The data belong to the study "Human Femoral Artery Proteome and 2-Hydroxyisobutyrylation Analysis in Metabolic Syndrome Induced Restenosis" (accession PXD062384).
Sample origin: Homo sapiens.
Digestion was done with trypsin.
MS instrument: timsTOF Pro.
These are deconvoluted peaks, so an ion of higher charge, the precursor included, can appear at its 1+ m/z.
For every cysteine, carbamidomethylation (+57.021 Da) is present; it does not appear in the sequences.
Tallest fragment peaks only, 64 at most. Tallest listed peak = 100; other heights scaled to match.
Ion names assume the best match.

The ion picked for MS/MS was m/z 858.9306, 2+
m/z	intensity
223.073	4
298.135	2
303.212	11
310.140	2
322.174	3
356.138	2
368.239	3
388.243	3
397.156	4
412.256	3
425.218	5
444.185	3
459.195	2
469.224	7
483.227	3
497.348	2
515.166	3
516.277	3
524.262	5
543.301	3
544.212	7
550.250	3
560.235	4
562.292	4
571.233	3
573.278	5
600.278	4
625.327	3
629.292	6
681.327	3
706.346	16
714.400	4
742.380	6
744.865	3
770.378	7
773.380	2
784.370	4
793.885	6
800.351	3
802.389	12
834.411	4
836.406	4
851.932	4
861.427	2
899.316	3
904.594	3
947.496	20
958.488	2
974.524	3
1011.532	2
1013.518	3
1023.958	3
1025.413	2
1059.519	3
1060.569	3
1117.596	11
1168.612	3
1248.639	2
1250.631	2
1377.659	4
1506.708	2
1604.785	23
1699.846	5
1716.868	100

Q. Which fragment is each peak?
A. y2 +KR 303.21, y5 +SGD 562.29, y7 +GS 706.35, y8 +Q 834.41, y9 +L 947.50, y10 +L 1060.57, y11 +G 1117.60, y12 +M 1248.64, y13 +E 1377.66, y14 +E 1506.71, y15 2+ +P 802.39, b4 469.22, b5 +M 600.28, b7 +GL 770.38, b9 +LQ 1011.53, y14-H2O 2+ 744.87, y15-NH3 2+ 793.89, b3-H2O 322.17, a7 742.38, int. GLLQ 412.26

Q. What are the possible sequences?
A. LPEEMGLLQGSSGDKR (99%)

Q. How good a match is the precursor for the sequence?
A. That is an error of -2.7 ppm, since the calculated m/z is 858.9329.